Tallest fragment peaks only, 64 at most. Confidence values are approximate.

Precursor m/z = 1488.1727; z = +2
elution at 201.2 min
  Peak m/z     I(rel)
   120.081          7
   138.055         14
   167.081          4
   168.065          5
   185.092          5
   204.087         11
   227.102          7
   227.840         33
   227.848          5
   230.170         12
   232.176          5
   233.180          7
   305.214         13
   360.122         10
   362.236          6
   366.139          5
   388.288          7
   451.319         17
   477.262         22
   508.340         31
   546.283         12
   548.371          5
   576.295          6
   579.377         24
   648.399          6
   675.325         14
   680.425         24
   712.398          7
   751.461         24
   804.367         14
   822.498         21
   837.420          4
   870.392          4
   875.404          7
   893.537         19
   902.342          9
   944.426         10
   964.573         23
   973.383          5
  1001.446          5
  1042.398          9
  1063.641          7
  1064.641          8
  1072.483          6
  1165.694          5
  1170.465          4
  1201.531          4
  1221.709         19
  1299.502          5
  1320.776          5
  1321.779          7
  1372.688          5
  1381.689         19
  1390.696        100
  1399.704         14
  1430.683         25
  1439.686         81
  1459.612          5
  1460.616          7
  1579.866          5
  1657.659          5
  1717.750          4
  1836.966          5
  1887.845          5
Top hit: [TMTpro]-GDS[Phospho]EEAS[Phospho]GAEEEVGTVAAAATAGK[TMTpro], probability 0.99
Elemental formula: C104[13C]14H195N27[15N]4O53P2 | Precursor error: -1.2 ppm | Cleavages seen: 15 of 23 | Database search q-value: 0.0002 | Protein: Sal-like protein 2 (SALL2, Q9Y467) | Taxon: Homo sapiens | Precursor neutral mass: 2974.331 Da | Order not fixed by the main ion series: S3-E5, S7-E12, G14-T15
What each peak is: 305.214 (whole tag) | 362.236 (b1+) | 451.319 (y1+) | 477.262 (b2+) | 508.340 (y2+) | 546.283 (b3-H3PO4+) | 579.377 (y3+) | 675.325 (b4-H3PO4+) | 680.425 (y4+) | 751.461 (y5+) | 804.367 (b5-H3PO4+) | 822.498 (y6+) | 875.404 (b6-H3PO4+) | 893.537 (y7+) | 902.342 (b5+) | 964.573 (y8+) | 973.383 (b6+) | 1042.398 (b7-H3PO4+) | 1063.641 (y9+) | 1064.641 (y9+ 13C) | 1170.465 (b9-H3PO4+) | 1221.709 (y11+) | 1299.502 (b10-H3PO4+) | 1320.776 (y12+) | 1321.779 (y12+ 13C)

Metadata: Sample: Homo sapiens. Sample details: method: TMTpro 18-plex, Orbitrap HCD MS2. The digesting enzyme was trypsin. Fragmentation used: HCD.